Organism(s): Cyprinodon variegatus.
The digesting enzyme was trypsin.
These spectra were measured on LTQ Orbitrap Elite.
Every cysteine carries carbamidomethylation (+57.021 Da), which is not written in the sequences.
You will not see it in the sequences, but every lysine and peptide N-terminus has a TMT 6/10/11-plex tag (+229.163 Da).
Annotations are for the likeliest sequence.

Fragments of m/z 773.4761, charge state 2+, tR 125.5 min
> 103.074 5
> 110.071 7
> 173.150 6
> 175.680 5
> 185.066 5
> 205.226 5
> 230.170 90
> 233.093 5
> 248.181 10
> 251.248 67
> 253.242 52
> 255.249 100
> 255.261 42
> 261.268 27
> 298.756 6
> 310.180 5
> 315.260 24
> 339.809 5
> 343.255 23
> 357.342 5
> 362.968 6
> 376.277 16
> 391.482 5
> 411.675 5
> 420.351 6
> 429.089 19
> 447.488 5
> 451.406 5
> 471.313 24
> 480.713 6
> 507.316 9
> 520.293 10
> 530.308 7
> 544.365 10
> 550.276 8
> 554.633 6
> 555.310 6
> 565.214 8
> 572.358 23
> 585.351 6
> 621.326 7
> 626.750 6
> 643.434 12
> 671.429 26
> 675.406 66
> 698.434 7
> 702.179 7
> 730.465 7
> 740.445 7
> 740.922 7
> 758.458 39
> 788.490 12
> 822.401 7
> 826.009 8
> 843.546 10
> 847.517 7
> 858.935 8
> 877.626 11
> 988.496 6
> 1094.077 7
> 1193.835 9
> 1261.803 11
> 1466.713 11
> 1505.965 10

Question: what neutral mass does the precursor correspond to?
First m/z − 1.00728, then × 2: 1544.938 Da.

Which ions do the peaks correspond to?
230.170 [whole tag]; 675.406 [y4]; 758.458 [b5]; 671.429 [b4]; 471.313 [b2]; 315.260 [a1]; 572.358 [b3]; 343.255 [b1]; 376.277 [y1]; 643.434 [a4]; 788.490 [y5]; 544.365 [a3]; 507.316 [y2]; 740.445 [b5-H2O]; 730.465 [a5]

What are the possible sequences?
LQTVSLPAMK
Est. probability: 99%
Other contenders: none found

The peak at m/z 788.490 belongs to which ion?
What appears at m/z 788.490 is y5, namely the last 5 residues (LPAMK), charge 1+.

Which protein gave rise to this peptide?
Regucalcin (A0A3Q2DBZ5), residues 234 to 243 (shared; other genes: 1).

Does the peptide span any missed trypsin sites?
None present.

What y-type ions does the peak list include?
y1, y2, y4 and y5.